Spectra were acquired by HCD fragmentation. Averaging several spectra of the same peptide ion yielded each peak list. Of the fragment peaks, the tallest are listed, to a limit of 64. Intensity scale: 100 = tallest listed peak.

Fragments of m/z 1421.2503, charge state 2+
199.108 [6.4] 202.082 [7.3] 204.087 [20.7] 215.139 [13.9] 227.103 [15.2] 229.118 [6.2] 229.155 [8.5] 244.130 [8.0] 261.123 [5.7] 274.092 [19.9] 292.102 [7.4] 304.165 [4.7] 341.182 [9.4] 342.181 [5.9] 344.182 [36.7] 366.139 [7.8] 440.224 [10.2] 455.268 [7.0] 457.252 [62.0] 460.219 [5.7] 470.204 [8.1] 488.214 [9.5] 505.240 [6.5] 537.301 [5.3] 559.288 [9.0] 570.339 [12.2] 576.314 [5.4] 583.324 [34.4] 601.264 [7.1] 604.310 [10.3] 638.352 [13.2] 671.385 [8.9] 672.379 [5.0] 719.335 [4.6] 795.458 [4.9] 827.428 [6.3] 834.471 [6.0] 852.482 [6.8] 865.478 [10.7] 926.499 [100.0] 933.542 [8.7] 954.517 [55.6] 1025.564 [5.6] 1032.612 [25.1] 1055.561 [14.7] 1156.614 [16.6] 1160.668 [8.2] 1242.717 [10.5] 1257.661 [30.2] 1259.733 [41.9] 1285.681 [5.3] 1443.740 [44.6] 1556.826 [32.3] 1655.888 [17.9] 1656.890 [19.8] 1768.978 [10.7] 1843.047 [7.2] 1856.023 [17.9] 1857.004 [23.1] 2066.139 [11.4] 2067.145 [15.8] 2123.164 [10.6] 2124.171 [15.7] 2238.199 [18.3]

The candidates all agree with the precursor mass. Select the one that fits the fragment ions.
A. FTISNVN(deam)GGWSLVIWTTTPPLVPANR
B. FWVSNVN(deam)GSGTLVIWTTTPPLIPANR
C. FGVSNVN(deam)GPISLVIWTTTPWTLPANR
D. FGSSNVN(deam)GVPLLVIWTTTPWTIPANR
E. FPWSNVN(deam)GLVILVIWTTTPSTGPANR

FGVSNVN(deam)GPISLVIWTTTPWTLPANR, option C.

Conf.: 0.99
Fragment ions: 199.108 int. TP, 202.082 int. SN, 215.139 int. TL, 244.130 int. GVS, 304.165 b3, 440.224 y4-NH3, 457.252 y4, 488.214 b5-NH3, 505.240 b5, 570.339 y5, 576.314 a6, 604.310 b6, 671.385 y6, 672.379 y6 isotope, 719.335 b7, 954.517 y8, 1055.561 y9, 1156.614 y10, 1257.661 y11, 1285.681 b13, 1443.740 y12, 1556.826 y13, 1655.888 y14, 1656.890 y14 isotope, 1768.978 y15, 1856.023 y16, 1857.004 y16 isotope, 2066.139 y18, 2067.145 y18 isotope, 2123.164 y19, 2124.171 y19 isotope, 2238.199 y20